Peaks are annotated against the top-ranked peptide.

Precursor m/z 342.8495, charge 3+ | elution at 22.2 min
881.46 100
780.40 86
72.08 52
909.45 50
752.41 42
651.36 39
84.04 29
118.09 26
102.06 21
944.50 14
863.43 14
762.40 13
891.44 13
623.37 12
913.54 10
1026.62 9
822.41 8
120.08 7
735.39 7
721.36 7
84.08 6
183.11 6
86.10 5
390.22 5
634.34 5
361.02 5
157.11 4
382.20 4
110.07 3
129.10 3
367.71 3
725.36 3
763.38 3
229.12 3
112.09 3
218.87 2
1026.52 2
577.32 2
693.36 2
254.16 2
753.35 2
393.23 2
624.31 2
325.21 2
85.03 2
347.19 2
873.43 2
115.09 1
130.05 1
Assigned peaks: 118.09 (y1 +V) | 254.16 (b2 +RP) | 651.36 (b6) | 780.40 (b7 +E) | 909.45 (b8 +E) | 229.12 (y2-H2O) | 393.23 (b3-NH3) | 577.32 (b5-NH3) | 634.34 (b6-NH3) | 762.40 (b7-H2O) | 763.38 (b7-NH3) | 382.20 (b7-NH3²⁺) | 891.44 (b8-H2O) | 623.37 (a6) | 752.41 (a7) | 881.46 (a8) | 624.31 (internal-PRPSGE) | 72.08 (Imm-V) | 84.04 (Imm-E-H2O) | 102.06 (Imm-E) | 112.09 (Imm-R-NH3)
Peptide matches:
1. RPRPSGEEV (prob. 99%)
Modified residues: none
Matched intensity: 79%
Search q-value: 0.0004
From protein: DNA replication licensing factor MCM5 (MCM5, P33992)
Organism: Homo sapiens
Measured neutral mass: 1025.527 Da

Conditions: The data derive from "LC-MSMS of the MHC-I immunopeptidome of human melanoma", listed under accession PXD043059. Sample source (organism): Homo sapiens. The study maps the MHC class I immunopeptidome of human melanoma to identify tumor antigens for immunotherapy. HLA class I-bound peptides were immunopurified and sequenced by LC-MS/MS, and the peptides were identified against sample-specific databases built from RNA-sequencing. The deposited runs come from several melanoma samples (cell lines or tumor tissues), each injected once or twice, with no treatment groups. Sample details: extract: MHC class I immunoprecipitated peptides. Protease: none. MS/MS acquired on orbitrap.